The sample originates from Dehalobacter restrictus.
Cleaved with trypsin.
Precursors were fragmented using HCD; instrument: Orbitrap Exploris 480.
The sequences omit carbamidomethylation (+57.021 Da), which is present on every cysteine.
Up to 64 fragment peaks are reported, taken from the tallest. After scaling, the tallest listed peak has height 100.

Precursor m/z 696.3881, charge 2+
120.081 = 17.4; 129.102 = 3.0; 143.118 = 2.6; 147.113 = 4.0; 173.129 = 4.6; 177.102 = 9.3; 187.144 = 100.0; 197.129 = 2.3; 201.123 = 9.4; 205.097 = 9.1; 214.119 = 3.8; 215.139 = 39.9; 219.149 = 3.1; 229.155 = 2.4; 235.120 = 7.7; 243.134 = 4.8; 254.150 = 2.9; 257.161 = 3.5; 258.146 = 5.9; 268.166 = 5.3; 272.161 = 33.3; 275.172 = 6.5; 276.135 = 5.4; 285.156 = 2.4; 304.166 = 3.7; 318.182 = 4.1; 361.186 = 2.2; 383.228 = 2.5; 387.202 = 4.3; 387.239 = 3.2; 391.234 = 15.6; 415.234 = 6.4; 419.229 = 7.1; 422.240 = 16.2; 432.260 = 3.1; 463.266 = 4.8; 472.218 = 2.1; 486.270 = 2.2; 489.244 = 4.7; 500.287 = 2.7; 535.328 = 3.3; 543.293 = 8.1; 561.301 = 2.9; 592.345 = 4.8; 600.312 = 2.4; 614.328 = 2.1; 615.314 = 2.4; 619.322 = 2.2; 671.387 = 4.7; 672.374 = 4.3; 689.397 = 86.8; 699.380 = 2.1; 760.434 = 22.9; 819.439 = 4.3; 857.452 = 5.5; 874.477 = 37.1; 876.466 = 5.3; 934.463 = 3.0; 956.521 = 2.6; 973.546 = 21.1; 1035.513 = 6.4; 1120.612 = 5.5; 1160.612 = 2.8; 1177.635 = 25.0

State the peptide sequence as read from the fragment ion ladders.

Charge 2+ and m/z 696.3881 put the neutral mass of the precursor at 1390.762 Da.

The y series is read from the C-terminus and starts from water plus a proton (19.018):
y1 147.113: +128.095 = K
y2 275.172: +128.059 = Q
y3 422.240: +147.068 = F
y4 535.328: +113.088 = L/I
y5 592.345: +57.017 = G
y6 689.397: +97.052 = P
y7 760.434: +71.037 = A
y8 874.477: +114.043 = N
y9 973.546: +99.069 = V
y10 1120.612: +147.066 = F
y11 1177.635: +57.023 = G
Last y ion to whole peptide (MH+): 214.13 = a gap that could be L/I + T

Stepping through the b ions from the N-terminus, beginning from a proton (1.007):
b2 215.139: +214.132 = a gap that could be L/I + T
b3 272.161: +57.022 = G
b4 419.229: +147.068 = F
b? 857.452: +438.223 = a gap that this step does not resolve

From these steps alone: [214.132 Da]GFVNAPGLFQK. Each L may be isoleucine.

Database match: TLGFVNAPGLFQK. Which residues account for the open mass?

The gap of 214.132 is TL, calculated 214.132.
Its calculated mass is 1390.761 Da, and the precursor gives 1390.762.

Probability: 99%
Assigned peaks: immonium F 120.08; y1-H2O 129.10; y1 147.11; int. GF-CO 177.10; a2 187.14; b2-H2O 197.13; int. GF 205.10; int. VN 214.12; b2 215.14; b3-H2O 254.15; y2-H2O 257.16; y2-NH3 258.15; int. PGL 268.17; b3 272.16; y2 275.17; int. FQ 276.14; int. VNA 285.16; int. GFV 304.17; int. LGF 318.18; int. FVN 361.19; a4 391.23; int. PGLF 415.23; b4 419.23; y3 422.24; b5-H2O 500.29; y4 535.33; int. PGLFQ 543.29; y5 592.35; b6-H2O 614.33; b6-NH3 615.31; y6-NH3 672.37; y6 689.40; y7 760.43; b9 857.45; y8 874.48; y9-NH3 956.52; y9 973.55; y10 1120.61; y11-NH3 1160.61; y11 1177.64
Likely interfering peptide: ELITDSIEIMAR (2+), giving b2 243.13; y5 619.32; y7 819.44; y8 934.46; y9 1035.51